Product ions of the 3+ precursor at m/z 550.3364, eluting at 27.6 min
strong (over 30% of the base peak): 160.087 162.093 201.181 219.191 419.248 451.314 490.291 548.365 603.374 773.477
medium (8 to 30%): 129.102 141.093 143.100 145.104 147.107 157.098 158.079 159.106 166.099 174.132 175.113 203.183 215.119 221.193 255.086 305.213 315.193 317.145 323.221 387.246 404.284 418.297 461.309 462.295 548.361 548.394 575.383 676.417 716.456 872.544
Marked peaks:
* 451.314 = y1 +K(itraq8)
* 548.365 = y2 +P
* 676.417 = y4 +GA
* 387.246 = y9^3
* 419.248 = b1 +(itraq8)-N
* 490.291 = b2 +A
* 603.374 = b3 +L
* 716.456 = b4 +L
* 773.477 = b5 +G
* 872.544 = b6 +V
* 462.295 = a2
* 575.383 = a3
Candidates: {"(itraq8)-NALLGVTGAPK(itraq8)": 0.90}
PTMs: an iTRAQ 8-plex tag on the N-terminus and an iTRAQ 8-plex tag on K11 | Calculated monoisotopic mass: 1648.0133 Da | Intensity explained: 44% | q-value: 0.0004 | From protein: Deubiquitinating protein VCPIP1 (Vcpip1, Q8CDG3) | Measured neutral mass: 1647.987 Da | Residues whose order the peaks leave open: G8-A9

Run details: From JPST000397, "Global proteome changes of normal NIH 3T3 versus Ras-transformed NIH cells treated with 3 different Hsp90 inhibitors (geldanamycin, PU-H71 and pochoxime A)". Sampled organism(s): Mus musculus. Experimental condition: material: cultured fibroblast cells; time: 24 h treatment; medium: DMEM with 10% fetal bovine serum; mixed in run: normal NIH-3T3 and Ras-transformed NIH-3T3 cells treated with vehicle (DMSO), geldanamycin, PU-H71 or pochoxime A. Proteins were cut into peptides with trypsin. Measurements were performed with TripleTOF 5600 as the instrument.